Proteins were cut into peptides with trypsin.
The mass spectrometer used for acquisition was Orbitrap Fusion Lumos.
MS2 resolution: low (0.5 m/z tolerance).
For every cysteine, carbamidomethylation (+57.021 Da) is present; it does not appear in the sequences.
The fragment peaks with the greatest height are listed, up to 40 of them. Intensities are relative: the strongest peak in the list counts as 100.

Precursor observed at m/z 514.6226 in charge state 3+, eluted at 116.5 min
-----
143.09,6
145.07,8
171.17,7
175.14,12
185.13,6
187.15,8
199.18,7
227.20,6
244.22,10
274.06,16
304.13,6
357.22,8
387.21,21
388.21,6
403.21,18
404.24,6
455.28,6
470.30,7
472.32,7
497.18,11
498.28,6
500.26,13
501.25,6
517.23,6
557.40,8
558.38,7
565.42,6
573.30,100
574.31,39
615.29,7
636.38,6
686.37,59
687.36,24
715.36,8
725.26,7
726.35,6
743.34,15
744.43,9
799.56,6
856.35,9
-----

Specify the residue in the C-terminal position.
Arginine (R).

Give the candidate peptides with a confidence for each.
SGELIDQILGLVER, secure, 99%

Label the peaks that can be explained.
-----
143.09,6 [unknown]
145.07,8 [b2]
171.17,7 [unknown]
175.14,12 [y1]
185.13,6 [unknown]
187.15,8 [unknown]
199.18,7 [unknown]
227.20,6 [unknown]
244.22,10 [unknown]
274.06,16 [b3]
304.13,6 [y2]
357.22,8 [unknown]
387.21,21 [b4]
388.21,6 [b4 13C]
403.21,18 [y3]
404.24,6 [y3 13C]
455.28,6 [y8-H2O²⁺]
470.30,7 [unknown]
472.32,7 [unknown]
497.18,11 [unknown]
498.28,6 [unknown]
500.26,13 [b5]
501.25,6 [unknown]
517.23,6 [unknown]
557.40,8 [unknown]
558.38,7 [unknown]
565.42,6 [unknown]
573.30,100 [y5]
574.31,39 [y5 13C]
615.29,7 [b6]
636.38,6 [unknown]
686.37,59 [y6]
687.36,24 [y6 13C]
715.36,8 [unknown]
725.26,7 [unknown]
726.35,6 [unknown]
743.34,15 [b7]
744.43,9 [b7 13C]
799.56,6 [y7]
856.35,9 [b8]
-----